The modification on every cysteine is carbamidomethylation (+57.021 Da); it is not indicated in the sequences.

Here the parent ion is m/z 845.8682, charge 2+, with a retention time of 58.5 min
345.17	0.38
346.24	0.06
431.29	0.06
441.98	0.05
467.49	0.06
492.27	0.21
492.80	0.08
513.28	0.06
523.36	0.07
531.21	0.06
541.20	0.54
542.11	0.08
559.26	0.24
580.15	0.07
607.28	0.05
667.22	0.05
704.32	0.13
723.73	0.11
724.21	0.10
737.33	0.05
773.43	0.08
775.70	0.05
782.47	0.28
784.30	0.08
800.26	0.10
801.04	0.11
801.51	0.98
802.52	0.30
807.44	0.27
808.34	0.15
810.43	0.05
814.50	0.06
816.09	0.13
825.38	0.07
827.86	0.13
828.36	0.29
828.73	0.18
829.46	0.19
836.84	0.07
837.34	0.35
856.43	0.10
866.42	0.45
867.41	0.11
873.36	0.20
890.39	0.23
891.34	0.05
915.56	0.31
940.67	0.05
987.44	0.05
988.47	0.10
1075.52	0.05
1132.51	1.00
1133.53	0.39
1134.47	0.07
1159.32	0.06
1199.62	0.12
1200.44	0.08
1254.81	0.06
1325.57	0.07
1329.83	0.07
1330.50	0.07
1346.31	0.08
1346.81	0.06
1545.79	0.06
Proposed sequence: EDTNVGCNPPDFPTK (confidence 0.99)
Theoretical neutral mass: 1689.7305 Da
Mass error: -5.1 ppm
Matched intensity: 58%
Measured neutral mass: 1689.722 Da
Order taken from the database: E1-D2, T3-V5, P13-K15
Identified fragments:
- y3, 345.17
- y4, 492.27
- y5, 607.28
- y6, 704.32
- y7, 801.51
- y8, 915.56
- y9, 1075.52
- y10, 1132.51
- y13^2+, 723.73
- b5, 559.26
- b8, 890.39
- b9, 987.44
- b11, 1199.62
- y7-17, 784.30
- b4-18, 441.98
- b5-18, 541.20
- b8-17, 873.36
- a5, 531.21
- prec-18^2+, 837.34
- y7 iso1, 802.52
- b8 iso1, 891.34
- y10 iso1, 1133.53
- b11 iso1, 1200.44

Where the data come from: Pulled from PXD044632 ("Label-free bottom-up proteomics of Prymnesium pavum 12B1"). The sample comes from Prymnesium parvum. Experimental condition: strain: 12B1; material: lyophilized cell pellet; extract: tryptic peptides (urea/SDS lysate). The protease used was trypsin. The spectra come from Orbitrap Fusion, and fragmentation was by CID. Fragment masses are of low resolution, good to about 0.5 m/z.